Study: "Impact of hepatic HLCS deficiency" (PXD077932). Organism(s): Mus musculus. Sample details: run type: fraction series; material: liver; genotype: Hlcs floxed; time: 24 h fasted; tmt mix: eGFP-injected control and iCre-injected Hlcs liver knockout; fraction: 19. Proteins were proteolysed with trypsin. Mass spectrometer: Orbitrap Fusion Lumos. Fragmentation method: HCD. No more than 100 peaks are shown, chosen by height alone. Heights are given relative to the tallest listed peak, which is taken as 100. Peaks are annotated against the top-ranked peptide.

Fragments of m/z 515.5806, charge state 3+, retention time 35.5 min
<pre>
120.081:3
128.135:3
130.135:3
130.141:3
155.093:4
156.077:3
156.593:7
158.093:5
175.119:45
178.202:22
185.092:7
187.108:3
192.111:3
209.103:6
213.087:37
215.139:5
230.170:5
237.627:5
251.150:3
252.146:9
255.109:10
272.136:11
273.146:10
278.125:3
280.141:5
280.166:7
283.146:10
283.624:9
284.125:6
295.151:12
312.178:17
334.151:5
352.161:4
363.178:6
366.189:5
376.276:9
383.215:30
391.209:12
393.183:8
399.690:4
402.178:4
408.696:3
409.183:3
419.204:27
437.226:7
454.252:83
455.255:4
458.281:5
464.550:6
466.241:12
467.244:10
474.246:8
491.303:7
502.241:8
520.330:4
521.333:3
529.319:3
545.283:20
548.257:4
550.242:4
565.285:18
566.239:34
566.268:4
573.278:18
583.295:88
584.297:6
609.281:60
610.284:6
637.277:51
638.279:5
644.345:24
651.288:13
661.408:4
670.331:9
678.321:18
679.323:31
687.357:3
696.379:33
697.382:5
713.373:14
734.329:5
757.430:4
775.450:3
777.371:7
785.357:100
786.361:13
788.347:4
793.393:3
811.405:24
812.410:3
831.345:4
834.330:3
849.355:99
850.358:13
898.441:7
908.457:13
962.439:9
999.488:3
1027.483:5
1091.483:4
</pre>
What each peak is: 175.12 -> y1 +R, 312.18 -> y2 +H, 156.59 -> y2²⁺, 383.22 -> y3 +A, 192.11 -> y3²⁺, 454.25 -> y4 +A, 583.30 -> y5 +E, 696.38 -> y6 +I, 811.41 -> y7 +D, 908.46 -> y8 +P, 272.14 -> b2 +DR, 419.20 -> b3 +F, 566.24 -> b4 +M(ox), 283.62 -> b4²⁺, 637.28 -> b5 +A, 734.33 -> b6 +P, 849.36 -> b7 +D, 962.44 -> b8 +I, 1091.48 -> b9 +E, 158.09 -> y1-NH3, 295.15 -> y2-NH3, 366.19 -> y3-NH3, 437.23 -> y4-NH3, 565.29 -> y5-H2O, 566.27 -> y5-NH3, 283.15 -> y5-H2O²⁺, 793.39 -> y7-H2O, 255.11 -> b2-NH3, 402.18 -> b3-NH3, 502.24 -> b4-CH4SO, 573.28 -> b5-CH4SO, 670.33 -> b6-CH4SO, 785.36 -> b7-CH4SO, 831.35 -> b7-H2O, 898.44 -> b8-CH4SO, 1027.48 -> b9-CH4SO, 391.21 -> a3, 609.28 -> a5, 185.09 -> int. PD-CO, 209.10 -> int. AH, 213.09 -> int. PD, 280.14 -> int. AAH, 284.13 -> int. APD, 409.18 -> int. EAAH, 120.08 -> Imm-F, 128.14 -> reporter, 130.14 -> reporter, 130.14 -> reporter, 455.26 -> y4 M+1, 584.30 -> y5 M+1, 610.28 -> a5 M+1, 638.28 -> b5 M+1, 697.38 -> y6 M+1, 786.36 -> b7-CH4SO M+1, 812.41 -> y7 M+1, 850.36 -> b7 M+1
Hits:
- DRFM(ox)APDIEAAHR - 99%
Modified residues: oxidation on M4 | Molecular formula: C65H101N21O21S | Precursor error: -0.1 ppm | Share of listed intensity explained: 76% | Bonds covered: 11 of 12 | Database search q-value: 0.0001 | Measured neutral mass: 1543.720 Da | Order not fixed by the main ion series: D1-R2